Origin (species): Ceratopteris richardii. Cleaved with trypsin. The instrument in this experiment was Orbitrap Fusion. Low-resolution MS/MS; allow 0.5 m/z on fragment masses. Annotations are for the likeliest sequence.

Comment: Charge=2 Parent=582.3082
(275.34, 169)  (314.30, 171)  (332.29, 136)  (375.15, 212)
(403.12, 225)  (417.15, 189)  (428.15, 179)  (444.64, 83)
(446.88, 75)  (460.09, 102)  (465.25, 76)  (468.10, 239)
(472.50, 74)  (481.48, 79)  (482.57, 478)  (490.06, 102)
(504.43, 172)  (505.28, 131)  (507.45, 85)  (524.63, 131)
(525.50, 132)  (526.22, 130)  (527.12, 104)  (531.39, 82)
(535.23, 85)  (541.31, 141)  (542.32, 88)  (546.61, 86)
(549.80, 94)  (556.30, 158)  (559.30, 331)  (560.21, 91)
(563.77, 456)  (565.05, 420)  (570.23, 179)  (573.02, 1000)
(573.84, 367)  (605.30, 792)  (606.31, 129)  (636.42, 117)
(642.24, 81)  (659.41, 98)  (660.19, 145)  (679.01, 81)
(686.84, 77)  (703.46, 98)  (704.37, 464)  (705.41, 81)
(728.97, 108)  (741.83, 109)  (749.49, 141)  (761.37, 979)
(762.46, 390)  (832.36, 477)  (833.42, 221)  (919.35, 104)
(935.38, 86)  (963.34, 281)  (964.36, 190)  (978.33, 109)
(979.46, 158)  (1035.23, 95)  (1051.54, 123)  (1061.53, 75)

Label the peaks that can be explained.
{"417.15": "y4", "605.30": "y6", "704.37": "y7", "761.37": "y8", "832.36": "y9", "963.34": "y10", "482.57": "y10++", "403.12": "b4", "460.09": "b5", "559.30": "b6", "541.31": "b6-H2O", "642.24": "b7-H2O", "375.15": "a4", "573.02": "p-H2O++", "560.21": "b6 13C", "606.31": "y6 13C", "705.41": "y7 13C", "762.46": "y8 13C", "833.42": "y9 13C", "964.36": "y10 13C"}

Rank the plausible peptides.
ISMAGVTSGNVK (confidence 99%)

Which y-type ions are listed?
y4, y6, y7, y8, y9 and y10.

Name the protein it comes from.
Aspartate aminotransferase (KP509_02G087300, A0A8T2VC47), residues 413 to 424.

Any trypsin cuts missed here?
It has none.